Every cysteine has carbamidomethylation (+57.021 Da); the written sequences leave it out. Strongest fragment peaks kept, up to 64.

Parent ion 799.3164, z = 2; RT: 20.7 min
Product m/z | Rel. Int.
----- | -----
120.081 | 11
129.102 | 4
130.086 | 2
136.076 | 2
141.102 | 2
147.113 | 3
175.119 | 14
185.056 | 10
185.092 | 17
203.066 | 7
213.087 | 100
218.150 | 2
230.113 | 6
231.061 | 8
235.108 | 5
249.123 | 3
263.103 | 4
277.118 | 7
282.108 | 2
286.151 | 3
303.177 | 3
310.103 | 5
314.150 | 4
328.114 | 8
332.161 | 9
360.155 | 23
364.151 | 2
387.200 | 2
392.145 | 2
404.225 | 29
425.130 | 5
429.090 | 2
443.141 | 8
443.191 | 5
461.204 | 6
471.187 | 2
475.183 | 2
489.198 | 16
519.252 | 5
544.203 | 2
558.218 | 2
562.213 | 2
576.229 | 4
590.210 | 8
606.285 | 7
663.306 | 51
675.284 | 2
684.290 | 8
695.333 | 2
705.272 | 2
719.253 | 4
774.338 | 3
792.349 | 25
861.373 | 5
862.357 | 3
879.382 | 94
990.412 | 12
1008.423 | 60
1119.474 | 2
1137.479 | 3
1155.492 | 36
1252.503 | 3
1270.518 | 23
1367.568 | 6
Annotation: 213.09 -> internal DP; 879.38 -> y8; 1008.42 -> y9; 663.31 -> y6; 1155.49 -> y10; 404.23 -> y3; 792.35 -> y7; 1270.52 -> y11; 360.16 -> internal PDF; 185.09 -> internal DP-28; 489.20 -> internal PDFE; 175.12 -> y1; 990.41 -> y9-18; 120.08 -> immonium F; 590.21 -> b5; 443.14 -> b4; 231.06 -> b2; 328.11 -> b3; 684.29 -> y12(2+); 203.07 -> a2; 277.12 -> internal FE; 606.29 -> y5; 1367.57 -> y12; 230.11 -> internal TQ; 310.10 -> b3-18; 519.25 -> y4; 861.37 -> y8-18; 425.13 -> b4-18; 235.11 -> internal DF-28; 263.10 -> internal DF; 719.25 -> b6; 576.23 -> internal PDFES; 303.18 -> y2; 286.15 -> y2-17; 249.12 -> internal FE-28; 774.34 -> y7-18; 862.36 -> y8-17; 1252.50 -> y11-18; 1137.48 -> y10-18; 392.15 -> internal DFE; 387.20 -> y3-17; 675.28 -> y12-18(2+); 705.27 -> internal PDFESE; 562.21 -> a5; 475.18 -> internal DPDF; 364.15 -> internal FES
Candidates:
1. DDPDFESEGSDTQR, very strong, 99%
PTMs: none
Monoisotopic mass: 1596.6176 Da
Cleavages seen: 12 of 13
Source protein: Rab-like protein 6 (RABL6, Q3YEC7)
Precursor neutral mass: 1596.618 Da

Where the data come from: Organism of origin: Homo sapiens. Sample conditions: clinical group: histologically normal; time: adult; material: adrenal gland; extract: basic reversed-phase peptide fractionation; method: basic reversed-phase fractionation, LTQ Orbitrap Velos; fraction: 23. Acquired with HCD fragmentation.